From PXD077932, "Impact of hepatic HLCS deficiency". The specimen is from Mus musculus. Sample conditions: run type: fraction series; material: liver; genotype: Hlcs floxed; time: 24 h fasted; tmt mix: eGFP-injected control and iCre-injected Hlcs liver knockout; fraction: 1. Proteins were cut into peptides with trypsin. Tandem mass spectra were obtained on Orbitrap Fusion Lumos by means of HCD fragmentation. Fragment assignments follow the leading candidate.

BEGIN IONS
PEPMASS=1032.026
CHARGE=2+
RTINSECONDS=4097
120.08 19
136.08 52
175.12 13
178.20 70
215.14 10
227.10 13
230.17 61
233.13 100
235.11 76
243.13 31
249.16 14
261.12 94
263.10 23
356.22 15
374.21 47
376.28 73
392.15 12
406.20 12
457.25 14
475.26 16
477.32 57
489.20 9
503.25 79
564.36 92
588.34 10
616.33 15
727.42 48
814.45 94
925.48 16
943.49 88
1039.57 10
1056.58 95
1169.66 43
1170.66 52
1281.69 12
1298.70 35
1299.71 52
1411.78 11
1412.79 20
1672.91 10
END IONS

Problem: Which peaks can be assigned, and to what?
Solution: 376.28 y1 +K(tmt), 477.32 y2 +T, 564.36 y3 +S, 727.42 y4 +Y, 814.45 y5 +S, 943.49 y6 +E, 1056.58 y7 +L, 1169.66 y8 +I, 1298.70 y9 +E, 1411.78 y10 +L, 263.10 b2 +DF, 392.15 b3 +E, 489.20 b4 +P, 925.48 y6-18, 235.11 a2, 215.14 int. LE-28, 227.10 int. EP, 233.13 int. PY-28, 243.13 int. LE, 261.12 int. PY, 356.22 int. LEI, 374.21 int. PYL, 406.20 int. YLE, 503.25 int. EPYL, 616.33 int. PYLEI, 120.08 immonium F, 136.08 immonium Y, 230.17 whole tag, 1170.66 y8 13C, 1299.71 y9 13C

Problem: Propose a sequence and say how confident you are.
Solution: DFEPYLEILESYSTK(tmt) 99%

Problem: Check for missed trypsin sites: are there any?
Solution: Missed sites: 0.